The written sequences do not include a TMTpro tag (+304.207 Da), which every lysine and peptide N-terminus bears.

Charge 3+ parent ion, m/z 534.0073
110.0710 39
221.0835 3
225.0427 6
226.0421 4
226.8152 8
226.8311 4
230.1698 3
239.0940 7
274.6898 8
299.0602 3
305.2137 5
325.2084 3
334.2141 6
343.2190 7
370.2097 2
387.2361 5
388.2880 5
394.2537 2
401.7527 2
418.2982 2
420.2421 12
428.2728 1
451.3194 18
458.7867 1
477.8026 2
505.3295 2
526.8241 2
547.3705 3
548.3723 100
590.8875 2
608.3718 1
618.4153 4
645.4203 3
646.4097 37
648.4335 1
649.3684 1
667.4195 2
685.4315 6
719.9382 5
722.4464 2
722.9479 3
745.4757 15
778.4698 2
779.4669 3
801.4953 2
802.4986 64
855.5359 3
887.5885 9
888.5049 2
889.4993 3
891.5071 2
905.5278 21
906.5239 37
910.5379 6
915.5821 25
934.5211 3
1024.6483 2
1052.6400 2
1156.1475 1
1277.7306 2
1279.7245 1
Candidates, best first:
  DLLVGIHPK, secure, 99%
PTMs: only the fixed ones
Monoisotopic mass: 1599.0005 Da
Backbone bonds with an ion: 7 of 8
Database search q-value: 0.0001
From protein: Poly(A) polymerase (pcnB, Q6MHS6)
Species: Bdellovibrio bacteriovorus
Observed mass: 1599.000 Da
Residues whose order the peaks leave open: none
Identified fragments:
110.0710 39 immonium H
221.0835 3 ?
225.0427 6 ?
226.0421 4 ?
226.8152 8 ?
226.8311 4 ?
230.1698 3 ?
239.0940 7 ?
274.6898 8 y(2)²⁺
299.0602 3 ?
305.2137 5 whole tag
325.2084 3 ?
334.2141 6 ?
343.2190 7 y(3)²⁺
370.2097 2 ?
387.2361 5 ?
388.2880 5 ?
394.2537 2 ?
401.7527 2 ?
418.2982 2 ?
420.2421 12 b(1)
428.2728 1 y(5)²⁺
451.3194 18 y(1)
458.7867 1 ?
477.8026 2 y(6)²⁺
505.3295 2 a(2)
526.8241 2 b(7)²⁺
547.3705 3 ?
548.3723 100 y(2)
590.8875 2 y(8)²⁺
608.3718 1 ?
618.4153 4 a(3)
645.4203 3 ?
646.4097 37 b(3)
648.4335 1 ?
649.3684 1 ?
667.4195 2 y(3)-H2O
685.4315 6 y(3)
719.9382 5 ?
722.4464 2 ?
722.9479 3 ?
745.4757 15 b(4)
778.4698 2 ?
779.4669 3 ?
801.4953 2 ?
802.4986 64 b(5)
855.5359 3 y(5)
887.5885 9 a(6)
888.5049 2 ?
889.4993 3 ?
891.5071 2 ?
905.5278 21 ?
906.5239 37 ?
910.5379 6 ?
915.5821 25 b(6)
934.5211 3 ?
1024.6483 2 a(7)
1052.6400 2 b(7)
1156.1475 1 ?
1277.7306 2 ?
1279.7245 1 ?

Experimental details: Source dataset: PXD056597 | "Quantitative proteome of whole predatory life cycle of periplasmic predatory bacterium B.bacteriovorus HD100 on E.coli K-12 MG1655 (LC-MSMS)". Material from Bdellovibrio bacteriovorus HD100 was analysed. Recorded for this sample: strain: HD100 and K-12 MG1655; material: cell pellet; genotype: wild type; medium: Ca/HEPES buffer. Protein cleavage by trypsin. Recorded on Orbitrap Fusion Lumos.